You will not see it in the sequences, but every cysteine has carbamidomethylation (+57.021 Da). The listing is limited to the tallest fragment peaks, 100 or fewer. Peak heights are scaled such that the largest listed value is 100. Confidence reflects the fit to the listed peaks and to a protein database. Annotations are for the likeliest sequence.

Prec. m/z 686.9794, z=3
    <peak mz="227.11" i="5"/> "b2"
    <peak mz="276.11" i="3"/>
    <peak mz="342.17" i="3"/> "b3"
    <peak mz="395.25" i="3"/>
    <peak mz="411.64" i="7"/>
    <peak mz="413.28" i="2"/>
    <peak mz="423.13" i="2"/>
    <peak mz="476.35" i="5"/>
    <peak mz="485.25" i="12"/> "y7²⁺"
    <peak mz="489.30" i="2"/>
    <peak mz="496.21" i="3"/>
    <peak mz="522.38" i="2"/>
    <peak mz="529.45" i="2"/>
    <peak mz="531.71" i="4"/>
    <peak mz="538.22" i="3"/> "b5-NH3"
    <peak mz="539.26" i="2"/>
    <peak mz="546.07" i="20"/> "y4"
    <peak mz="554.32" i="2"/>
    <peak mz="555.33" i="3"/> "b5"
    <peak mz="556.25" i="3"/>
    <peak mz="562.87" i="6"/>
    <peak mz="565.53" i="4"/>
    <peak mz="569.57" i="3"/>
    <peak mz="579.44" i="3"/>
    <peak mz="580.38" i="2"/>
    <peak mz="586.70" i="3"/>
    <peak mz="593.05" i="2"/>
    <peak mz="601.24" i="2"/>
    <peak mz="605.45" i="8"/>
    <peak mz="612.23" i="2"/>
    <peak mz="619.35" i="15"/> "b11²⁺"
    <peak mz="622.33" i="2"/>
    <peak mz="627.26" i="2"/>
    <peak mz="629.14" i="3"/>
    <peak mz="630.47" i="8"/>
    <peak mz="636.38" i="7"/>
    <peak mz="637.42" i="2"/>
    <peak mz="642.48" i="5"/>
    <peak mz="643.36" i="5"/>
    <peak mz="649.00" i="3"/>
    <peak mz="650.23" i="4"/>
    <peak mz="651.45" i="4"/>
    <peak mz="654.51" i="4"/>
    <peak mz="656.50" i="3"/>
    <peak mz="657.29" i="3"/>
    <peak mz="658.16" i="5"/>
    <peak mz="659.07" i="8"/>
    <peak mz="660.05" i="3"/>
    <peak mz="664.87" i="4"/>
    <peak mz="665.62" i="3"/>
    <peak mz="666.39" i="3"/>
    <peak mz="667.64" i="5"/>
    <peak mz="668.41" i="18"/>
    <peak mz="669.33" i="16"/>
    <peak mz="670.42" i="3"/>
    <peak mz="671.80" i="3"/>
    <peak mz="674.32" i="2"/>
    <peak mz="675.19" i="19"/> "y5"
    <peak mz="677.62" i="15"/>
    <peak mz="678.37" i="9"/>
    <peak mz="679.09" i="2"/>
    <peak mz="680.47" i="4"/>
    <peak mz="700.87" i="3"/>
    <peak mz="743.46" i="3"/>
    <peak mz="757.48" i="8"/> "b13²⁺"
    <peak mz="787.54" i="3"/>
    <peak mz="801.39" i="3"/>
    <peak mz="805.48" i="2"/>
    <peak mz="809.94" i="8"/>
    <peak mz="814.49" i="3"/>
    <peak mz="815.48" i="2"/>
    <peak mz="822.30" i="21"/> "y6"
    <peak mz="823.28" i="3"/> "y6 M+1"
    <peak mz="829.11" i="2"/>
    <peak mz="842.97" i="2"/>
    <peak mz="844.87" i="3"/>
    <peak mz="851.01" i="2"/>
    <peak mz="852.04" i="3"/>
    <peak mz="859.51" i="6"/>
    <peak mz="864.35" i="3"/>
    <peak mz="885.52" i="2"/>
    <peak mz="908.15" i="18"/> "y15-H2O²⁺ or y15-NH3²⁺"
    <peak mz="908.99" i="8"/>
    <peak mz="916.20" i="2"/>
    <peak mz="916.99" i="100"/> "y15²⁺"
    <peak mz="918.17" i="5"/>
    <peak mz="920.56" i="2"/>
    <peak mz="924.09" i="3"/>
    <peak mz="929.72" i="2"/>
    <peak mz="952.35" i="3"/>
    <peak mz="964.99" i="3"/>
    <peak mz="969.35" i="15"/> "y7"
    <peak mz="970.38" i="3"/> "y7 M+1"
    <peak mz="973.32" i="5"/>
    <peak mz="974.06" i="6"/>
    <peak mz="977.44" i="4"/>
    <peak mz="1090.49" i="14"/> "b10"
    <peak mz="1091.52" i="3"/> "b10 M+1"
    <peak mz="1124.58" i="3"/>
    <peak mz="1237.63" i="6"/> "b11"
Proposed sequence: IIDVNDHSPVFFENEM[+15.9949]H
Assignment confidence: 0.99
Elemental formula: C91H131N23O30S; Calculated monoisotopic mass: 2057.9153 Da; Termini: one end was not made by the enzyme; Residues whose order the peaks leave open: V4-N5, D6-V10, N14-H17

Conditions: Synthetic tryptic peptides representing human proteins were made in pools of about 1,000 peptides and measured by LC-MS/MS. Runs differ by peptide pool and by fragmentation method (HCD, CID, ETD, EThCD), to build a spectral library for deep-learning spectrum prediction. The sample: run type: standard; material: synthetic tryptic peptide pool. Instrument used: Orbitrap Fusion ETD. Fragmentation used: CID. Fragment masses are of low resolution, good to about 0.5 m/z. The sample consists of synthetic peptides.